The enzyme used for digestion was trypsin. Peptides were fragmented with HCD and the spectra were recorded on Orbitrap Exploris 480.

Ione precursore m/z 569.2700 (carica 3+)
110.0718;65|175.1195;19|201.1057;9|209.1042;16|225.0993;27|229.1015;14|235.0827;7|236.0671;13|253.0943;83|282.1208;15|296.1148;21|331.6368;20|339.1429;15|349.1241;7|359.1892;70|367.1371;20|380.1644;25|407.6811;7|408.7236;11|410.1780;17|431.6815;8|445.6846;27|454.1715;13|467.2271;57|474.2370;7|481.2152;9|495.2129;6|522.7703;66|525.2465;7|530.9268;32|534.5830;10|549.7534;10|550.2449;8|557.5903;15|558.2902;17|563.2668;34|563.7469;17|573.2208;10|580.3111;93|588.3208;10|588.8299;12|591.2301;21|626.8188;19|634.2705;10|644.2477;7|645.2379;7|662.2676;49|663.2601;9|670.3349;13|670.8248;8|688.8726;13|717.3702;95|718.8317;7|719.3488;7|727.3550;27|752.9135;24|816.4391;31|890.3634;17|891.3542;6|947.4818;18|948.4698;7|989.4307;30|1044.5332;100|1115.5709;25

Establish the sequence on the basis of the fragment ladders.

Precursor record: m/z 569.2700 | charge 3+ | neutral mass 1704.788 Da.

y series, C-terminal residue first, counted from water plus a proton (19.018):
y1 175.1195: +156.1017 = R
y3 467.2271: +292.1076 = a gap that fits E + Y (order open)
y4 580.3111: +113.0840 = L/I
y5 717.3702: +137.0591 = H
y6 816.4391: +99.0689 = V
y7 947.4818: +131.0427 = M
y8 1044.5332: +97.0514 = P
y9 1115.5709: +71.0377 = A
Difference between MH+ and the last y ion: 590.22 = a gap, left open

b ladder, starting at 1.007 for a proton, read from the N-terminus:
b2 253.0943: +252.0870 = a gap that fits D + H (order open)
b3 367.1371: +114.0428 = N
b4 454.1715: +87.0344 = S
b5 591.2301: +137.0586 = H
b6 662.2676: +71.0375 = A
b8 890.3634: +228.0958 = a gap that fits D + L/I, or E + V, or M + P, or N + N (order open)
b9 989.4307: +99.0673 = V

Partial sequence: [252.0870 Da]NSHAPMVHL[292.1076 Da]R. I and L are not distinguished.

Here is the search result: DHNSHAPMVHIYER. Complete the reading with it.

DH weighs 252.086, for the gap of 252.0870.
YE weighs 292.106, for the gap of 292.1076.
Total: 1704.779 Da calculated, 1704.788 Da from the precursor.

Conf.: secure
Fragment matches: Imm-H (110.0718), y1 (175.1195), internal PM-CO (201.1057), internal HA (209.1042), a2 (225.0993), internal PM (229.1015), b2-H2O (235.0827), b2 (253.0943), b5^2 (296.1148), b6^2 (331.6368), a3 (339.1429), b3-H2O (349.1241), y5^2 (359.1892), b3 (367.1371), b7^2 (380.1644), y6^2 (408.7236), internal NSHA (410.1780), b8^2 (445.6846), b4 (454.1715), y3 (467.2271), y8^2 (522.7703), y13^3 (530.9268), y9^2 (558.2902), prec-H2O^3 (563.2668), b10^2 (563.7469), b5-H2O (573.2208), y4 (580.3111), b5 (591.2301), y10^2 (626.8188), a6 (634.2705), b6-NH3 (645.2379), b6 (662.2676), y11^2 (670.3349), y5 (717.3702), y12^2 (727.3550), y6 (816.4391), b8 (890.3634), y7 (947.4818), b9 (989.4307), y8 (1044.5332), y9 (1115.5709)